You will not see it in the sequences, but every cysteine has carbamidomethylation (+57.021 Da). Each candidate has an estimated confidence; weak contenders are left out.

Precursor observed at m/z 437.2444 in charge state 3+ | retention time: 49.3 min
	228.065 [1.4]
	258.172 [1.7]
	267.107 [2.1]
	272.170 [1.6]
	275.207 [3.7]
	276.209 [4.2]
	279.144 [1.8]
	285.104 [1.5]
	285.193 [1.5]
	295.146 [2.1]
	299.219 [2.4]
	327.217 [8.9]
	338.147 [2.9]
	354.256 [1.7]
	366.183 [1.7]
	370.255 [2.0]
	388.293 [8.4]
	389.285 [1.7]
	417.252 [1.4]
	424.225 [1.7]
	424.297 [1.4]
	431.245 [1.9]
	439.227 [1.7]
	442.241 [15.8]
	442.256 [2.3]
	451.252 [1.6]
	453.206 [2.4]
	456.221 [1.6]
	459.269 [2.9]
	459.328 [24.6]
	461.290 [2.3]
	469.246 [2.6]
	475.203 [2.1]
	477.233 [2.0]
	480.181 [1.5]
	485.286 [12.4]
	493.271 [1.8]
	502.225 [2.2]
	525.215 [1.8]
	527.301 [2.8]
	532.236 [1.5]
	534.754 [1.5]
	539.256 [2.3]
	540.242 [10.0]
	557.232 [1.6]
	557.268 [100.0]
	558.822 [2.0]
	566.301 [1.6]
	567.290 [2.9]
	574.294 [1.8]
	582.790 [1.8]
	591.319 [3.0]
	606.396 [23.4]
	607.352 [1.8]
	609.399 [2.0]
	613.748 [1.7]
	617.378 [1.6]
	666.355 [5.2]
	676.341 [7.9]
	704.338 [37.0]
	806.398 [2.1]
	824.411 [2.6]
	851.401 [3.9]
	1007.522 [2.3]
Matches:
1. NVIDDFFALKK 0.85
Modified residues: none | Elemental formula: C62H96N14O17 | Theoretical neutral mass: 1308.7078 Da | Bonds covered: 5 of 10 | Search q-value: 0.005 | Measured neutral mass: 1308.711 Da | Cleavage: one end was not made by the enzyme
Ion assignments: 275.207 (y2) | 295.146 (int(FF)) | 366.183 (int(FFA)) | 388.293 (y3) | 424.225 (b4-H2O) | 431.245 (precursor-H2O^3) | 459.328 (y4) | 539.256 (b5-H2O) | 557.268 (b5) | 606.396 (y5) | 704.338 (b6) | 851.401 (b7)

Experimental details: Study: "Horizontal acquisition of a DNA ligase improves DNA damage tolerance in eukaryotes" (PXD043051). The sample analysed here came from Adineta vaga. Experimental condition: material: whole animal soluble protein extract. The protease here was trypsin. Note that the instrument was timsTOF Pro.